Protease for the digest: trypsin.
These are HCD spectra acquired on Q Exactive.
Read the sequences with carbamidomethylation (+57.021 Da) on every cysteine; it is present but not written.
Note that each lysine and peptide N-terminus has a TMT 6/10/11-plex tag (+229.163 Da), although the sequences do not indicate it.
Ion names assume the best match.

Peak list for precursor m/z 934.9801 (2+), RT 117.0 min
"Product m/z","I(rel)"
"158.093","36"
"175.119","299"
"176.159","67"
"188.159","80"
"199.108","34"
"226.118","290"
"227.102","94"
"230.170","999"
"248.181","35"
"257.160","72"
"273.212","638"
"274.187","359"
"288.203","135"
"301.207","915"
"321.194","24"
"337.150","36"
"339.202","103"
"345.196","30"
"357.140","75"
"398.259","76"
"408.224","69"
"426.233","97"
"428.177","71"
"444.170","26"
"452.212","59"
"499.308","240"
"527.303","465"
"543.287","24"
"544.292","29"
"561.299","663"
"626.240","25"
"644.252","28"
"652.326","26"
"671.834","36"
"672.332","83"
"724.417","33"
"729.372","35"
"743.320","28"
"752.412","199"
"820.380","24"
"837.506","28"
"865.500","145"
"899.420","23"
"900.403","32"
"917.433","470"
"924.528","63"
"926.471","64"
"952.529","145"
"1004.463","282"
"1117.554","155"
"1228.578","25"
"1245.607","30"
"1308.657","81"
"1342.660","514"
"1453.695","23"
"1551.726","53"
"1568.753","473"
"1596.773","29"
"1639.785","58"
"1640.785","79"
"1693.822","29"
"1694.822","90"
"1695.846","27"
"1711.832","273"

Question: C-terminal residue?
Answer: R = arginine.

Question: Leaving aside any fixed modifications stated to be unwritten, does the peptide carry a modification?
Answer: None.

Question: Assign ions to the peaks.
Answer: y1 +R = 175.119, y2 +V = 274.187, y5 +ASE = 561.299, y8 +GSD = 820.380, y9 +P = 917.433, y10 +S = 1004.463, y11 +L = 1117.554, y12 +Q = 1245.607, y13 +P = 1342.660, y13(2+) = 671.834, y15 +PE = 1568.753, b1 +A = 301.207, b2 +P = 398.259, b3 +E = 527.303, b5 +PQ = 752.412, b6 +L = 865.500, b7 +S = 952.529, b11 = 1308.657, y1-17 = 158.093, y2-17 = 257.160, y5-18 = 543.287, y9-18 = 899.420, y9-17 = 900.403, y12-17 = 1228.578, y14-18 = 1453.695, y15-17 = 1551.726, a1 = 273.212, a3 = 499.308, a5 = 724.417, a6 = 837.506, parent-17(2+) = 926.471, int(PE-28) = 199.108, int(PQ) = 226.118, int(PE) = 227.102, int(PQL) = 339.202, int(PGSD) = 357.140, int(PQLS) = 426.233, int(PGSDA) = 428.177, int(PEPQ) = 452.212, int(PEPQLS) = 652.326, cleaved tag = 230.170

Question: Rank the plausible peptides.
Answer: APEPQLSPGSDASEVR (high, 99%)

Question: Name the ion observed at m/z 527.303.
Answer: The peak at m/z 527.303 belongs to b3, i.e. the first 3 residues (APE), charge 1+.